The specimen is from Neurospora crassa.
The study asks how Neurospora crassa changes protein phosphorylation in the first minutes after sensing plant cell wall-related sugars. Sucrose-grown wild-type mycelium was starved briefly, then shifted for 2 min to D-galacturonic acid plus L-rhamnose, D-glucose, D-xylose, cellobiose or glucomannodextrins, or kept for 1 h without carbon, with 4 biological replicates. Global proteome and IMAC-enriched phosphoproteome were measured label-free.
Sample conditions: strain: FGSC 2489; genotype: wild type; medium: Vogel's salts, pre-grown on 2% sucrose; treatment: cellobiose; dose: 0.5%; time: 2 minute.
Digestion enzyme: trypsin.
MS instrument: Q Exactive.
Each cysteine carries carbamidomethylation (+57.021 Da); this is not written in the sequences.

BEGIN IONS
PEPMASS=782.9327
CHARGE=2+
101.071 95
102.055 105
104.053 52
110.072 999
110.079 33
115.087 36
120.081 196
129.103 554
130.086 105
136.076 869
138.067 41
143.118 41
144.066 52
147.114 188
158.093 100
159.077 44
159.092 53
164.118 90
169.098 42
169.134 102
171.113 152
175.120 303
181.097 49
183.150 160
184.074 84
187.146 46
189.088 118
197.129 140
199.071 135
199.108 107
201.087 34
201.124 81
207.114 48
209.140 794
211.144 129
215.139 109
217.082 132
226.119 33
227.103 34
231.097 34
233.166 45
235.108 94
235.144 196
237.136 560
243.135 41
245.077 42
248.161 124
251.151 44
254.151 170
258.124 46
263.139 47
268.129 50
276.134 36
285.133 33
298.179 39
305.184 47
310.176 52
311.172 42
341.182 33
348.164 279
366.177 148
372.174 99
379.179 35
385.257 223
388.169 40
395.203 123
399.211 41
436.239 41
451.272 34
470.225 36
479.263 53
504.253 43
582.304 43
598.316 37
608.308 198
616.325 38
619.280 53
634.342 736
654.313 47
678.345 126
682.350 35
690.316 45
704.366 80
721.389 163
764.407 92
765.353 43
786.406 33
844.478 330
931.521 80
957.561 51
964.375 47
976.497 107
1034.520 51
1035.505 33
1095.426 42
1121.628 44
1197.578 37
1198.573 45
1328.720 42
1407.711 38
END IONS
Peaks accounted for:
ion	m/z
y(1)	147.114
y(2)	248.161
y(4)	436.239
y(6)	634.342
y(8)	844.478
y(9)	957.561
y(12)	1328.720
b(2)	237.136
b(3)	366.177
b(4)	479.263
b(5)	608.308
b(6)	721.389
b(8)	931.521
y(1)-H2O	129.103
y(1)-NH3	130.086
y(6)-H2O	616.325
b(3)-H2O	348.164
a(2)	209.140
internal PT-CO	171.113
internal PT-H2O	181.097
internal IP-CO	183.150
internal TS	189.088
internal PT	199.108
internal IP	211.144
internal EI-CO	215.139
internal EI	243.135
internal EIE	372.174
Imm-E	102.055
Imm-H	110.072
Top candidate: HVEIEIPIPTSTTK [0.99]
Chemical formula: C70H117N17O23
Explained intensity: 54%
Cleavages seen: 9 of 13
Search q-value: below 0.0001
Protein match: U3 snoRNA associated (NCU07551, Q7S2Z8)
Residues: 82-95
Species: Neurospora crassa